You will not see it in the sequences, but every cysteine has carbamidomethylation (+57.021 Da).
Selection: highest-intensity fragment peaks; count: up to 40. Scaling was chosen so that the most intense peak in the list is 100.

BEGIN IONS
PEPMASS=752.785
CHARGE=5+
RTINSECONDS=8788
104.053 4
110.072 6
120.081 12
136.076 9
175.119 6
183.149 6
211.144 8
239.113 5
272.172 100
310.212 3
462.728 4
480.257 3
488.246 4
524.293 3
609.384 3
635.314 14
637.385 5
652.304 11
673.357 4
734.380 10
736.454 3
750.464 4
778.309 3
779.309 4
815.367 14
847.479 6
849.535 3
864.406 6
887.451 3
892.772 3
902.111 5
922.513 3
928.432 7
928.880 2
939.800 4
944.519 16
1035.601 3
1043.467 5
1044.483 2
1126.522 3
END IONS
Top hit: HTIQGDYIDTMEEIADLVGVRPNILPLVFTDPR with a sodium ion in place of a proton (+21.982 Da) (unlocalised) [weak]
Neutral mass: 3758.889 Da
Ions assigned: 175.119 (y1 +R) | 272.172 (y2 +P) | 488.246 (y4 +TD) | 635.314 (y5 +F) | 734.380 (y6 +V) | 944.519 (y8 +PL) | 239.113 (b2 +HT) | 480.257 (b4 +IQ) | 652.304 (b6 +GD) | 815.367 (b7 +Y) | 1043.467 (b9 +ID) | 1126.522 (b10-H2O) | 183.149 (int(LP-CO)) | 211.144 (int(LP)) | 310.212 (int(PLV)) | 673.357 (int(PLVFTD)) | 104.053 (immonium M) | 110.072 (immonium H) | 120.081 (immonium F) | 136.076 (immonium Y)

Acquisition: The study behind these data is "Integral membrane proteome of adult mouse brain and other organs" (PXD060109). The sample was taken from Mus musculus. Sample details: genotype: wild type; material: bladder; extract: integral membrane fraction (carbonate-extracted); time: adult. Digestion: trypsin.